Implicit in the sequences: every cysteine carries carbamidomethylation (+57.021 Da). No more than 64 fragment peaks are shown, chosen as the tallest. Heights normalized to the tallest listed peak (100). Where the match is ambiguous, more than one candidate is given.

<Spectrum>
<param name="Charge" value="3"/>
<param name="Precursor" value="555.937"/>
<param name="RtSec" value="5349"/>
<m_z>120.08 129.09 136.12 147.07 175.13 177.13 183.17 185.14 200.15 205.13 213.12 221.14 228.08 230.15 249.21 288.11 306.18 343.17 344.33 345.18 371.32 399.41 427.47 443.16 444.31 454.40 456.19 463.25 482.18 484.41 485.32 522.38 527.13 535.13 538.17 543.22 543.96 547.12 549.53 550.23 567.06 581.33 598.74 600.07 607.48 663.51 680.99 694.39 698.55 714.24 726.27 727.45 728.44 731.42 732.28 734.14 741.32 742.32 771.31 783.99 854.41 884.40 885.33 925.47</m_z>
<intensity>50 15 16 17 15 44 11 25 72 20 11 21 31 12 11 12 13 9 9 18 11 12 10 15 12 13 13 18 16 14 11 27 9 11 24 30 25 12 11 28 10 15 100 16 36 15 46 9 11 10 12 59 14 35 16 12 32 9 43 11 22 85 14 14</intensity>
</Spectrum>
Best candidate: GFTFQCAICHVAVR
Posterior probability: 0.99
Modifications: only the fixed ones
Monoisotopic mass: 1664.7916 Da
Matched intensity: 34%
Cleavages seen: 9 of 13
Species: Mus musculus
Order not shown by the fragments: G1-F2, Q5-A7, A12-V13
Peak identities: 175.13 y1, 345.18 y3, 444.31 y4, 581.33 y5, 741.32 y6, 854.41 y7, 607.48 y10^2, 680.99 y11^2, 731.42 y12^2, 205.13 b2, 306.18 b3, 288.11 b3-H2O, 177.13 a2, 371.32 y6^2 or b6^2, 463.25 y8^2 or b8^2, 543.22 y9^2 or b9^2, 925.47 y8 or b8, 550.23 precursor-H2O^3, 120.08 Imm-F, 742.32 y6 M+1

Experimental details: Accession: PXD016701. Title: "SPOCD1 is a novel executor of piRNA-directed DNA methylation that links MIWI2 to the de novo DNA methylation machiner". organism=Mus musculus. The sample: material: foetal testis; time: embryonic day 16.5; genotype: Spocd1 HA-tagged (Spocd1HA/+); treatment: benzonase; extract: anti-HA immunoprecipitation. Digestion protease: trypsin. The fragmentation method was HCD, and the measurements were made on Orbitrap Fusion Lumos. The fragment scans are low resolution (about ±0.5 m/z).